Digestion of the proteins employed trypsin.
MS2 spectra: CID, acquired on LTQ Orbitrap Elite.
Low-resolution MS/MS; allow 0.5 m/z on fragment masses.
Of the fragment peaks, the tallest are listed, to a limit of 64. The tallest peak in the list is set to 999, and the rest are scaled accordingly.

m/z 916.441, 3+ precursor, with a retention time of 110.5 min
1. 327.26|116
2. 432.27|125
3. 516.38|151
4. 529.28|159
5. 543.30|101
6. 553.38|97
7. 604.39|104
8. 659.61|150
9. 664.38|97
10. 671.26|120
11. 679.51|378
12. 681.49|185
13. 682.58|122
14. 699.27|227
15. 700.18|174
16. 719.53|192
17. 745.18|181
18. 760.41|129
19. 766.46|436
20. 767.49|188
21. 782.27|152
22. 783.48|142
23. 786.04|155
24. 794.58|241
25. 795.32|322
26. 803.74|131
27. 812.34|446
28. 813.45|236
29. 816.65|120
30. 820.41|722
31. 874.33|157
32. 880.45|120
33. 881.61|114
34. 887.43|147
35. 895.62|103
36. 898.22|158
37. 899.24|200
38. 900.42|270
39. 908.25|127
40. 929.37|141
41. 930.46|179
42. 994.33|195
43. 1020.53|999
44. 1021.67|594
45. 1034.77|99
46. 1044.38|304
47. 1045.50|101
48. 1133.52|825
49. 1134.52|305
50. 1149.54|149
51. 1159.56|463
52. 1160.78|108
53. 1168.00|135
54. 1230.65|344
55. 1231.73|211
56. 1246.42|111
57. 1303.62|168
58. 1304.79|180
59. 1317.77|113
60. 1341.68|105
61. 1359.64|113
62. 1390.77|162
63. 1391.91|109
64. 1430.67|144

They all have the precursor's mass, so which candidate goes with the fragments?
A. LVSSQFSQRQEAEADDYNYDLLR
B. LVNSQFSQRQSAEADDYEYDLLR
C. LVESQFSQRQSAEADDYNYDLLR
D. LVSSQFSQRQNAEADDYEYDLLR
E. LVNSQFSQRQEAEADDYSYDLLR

E
Matches (b and y ions) = 6 for A, 8 for B, 7 for C, 6 for D and 15 for E.

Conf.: almost certain
Fragment matches: 1159.56 [y9]; 766.46 [y6]; 679.51 [y5]; 1230.65 [y10]; 795.32 [b14(2+)]; 1044.38 [y8]; 1231.73 [y10 isotope]; 767.49 [y6 isotope]; 786.04 [b14-18(2+)]; 516.38 [y4]; 659.61 [b11(2+)]; 887.43 [b8-17]; 1430.67 [y12]; 929.37 [y7]; 327.26 [b3]; 1317.77 [y22(2+) or b11]; 1359.64 [y11]; 1341.68 [y11-18]; 1045.50 [y8 isotope]